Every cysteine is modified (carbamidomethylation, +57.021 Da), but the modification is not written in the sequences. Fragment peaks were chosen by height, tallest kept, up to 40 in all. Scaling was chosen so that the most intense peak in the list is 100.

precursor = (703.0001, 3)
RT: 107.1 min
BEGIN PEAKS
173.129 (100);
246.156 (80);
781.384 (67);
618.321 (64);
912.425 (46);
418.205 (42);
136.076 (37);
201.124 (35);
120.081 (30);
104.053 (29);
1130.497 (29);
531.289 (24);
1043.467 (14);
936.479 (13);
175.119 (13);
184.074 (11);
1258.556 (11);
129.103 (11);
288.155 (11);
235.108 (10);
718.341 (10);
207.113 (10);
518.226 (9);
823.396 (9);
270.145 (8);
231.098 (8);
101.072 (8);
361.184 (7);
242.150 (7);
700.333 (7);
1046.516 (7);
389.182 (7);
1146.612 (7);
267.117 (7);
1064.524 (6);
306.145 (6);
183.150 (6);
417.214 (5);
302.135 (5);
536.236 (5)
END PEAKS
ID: SISFATELQSMMYSLGDAR - 99%
Mods: none
Formula: C90H143N23O31S2
Mass error: +1.1 ppm
Residues whose order the peaks leave open: S1-I2, F4-L8
Annotated peaks:
101.072 imm(Q)
104.053 imm(M)
120.081 imm(F)
136.076 imm(Y)
173.129 a2
175.119 y1
201.124 b2
207.113 internal SF-CO
231.098 internal TE
235.108 internal SF
242.150 internal LQ
246.156 y2
270.145 b3-H2O
288.155 b3
302.135 internal ATE
306.145 internal SFA
361.184 y3
417.214 b4-H2O
418.205 y4
531.289 y5
618.321 y6
718.341 b7-H2O
781.384 y7
912.425 y8
1043.467 y9
1046.516 b10-H2O
1064.524 b10
1130.497 y10
1258.556 y11

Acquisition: The analysed material came from Homo sapiens. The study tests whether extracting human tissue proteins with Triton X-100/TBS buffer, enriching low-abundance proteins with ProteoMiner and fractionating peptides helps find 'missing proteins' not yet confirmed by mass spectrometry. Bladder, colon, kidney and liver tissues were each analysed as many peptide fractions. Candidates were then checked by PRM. Conditions of this sample: material: bladder tissue; method: LC-MS/MS, Q Exactive HF. The digest was prepared with trypsin. The fragments were produced by HCD.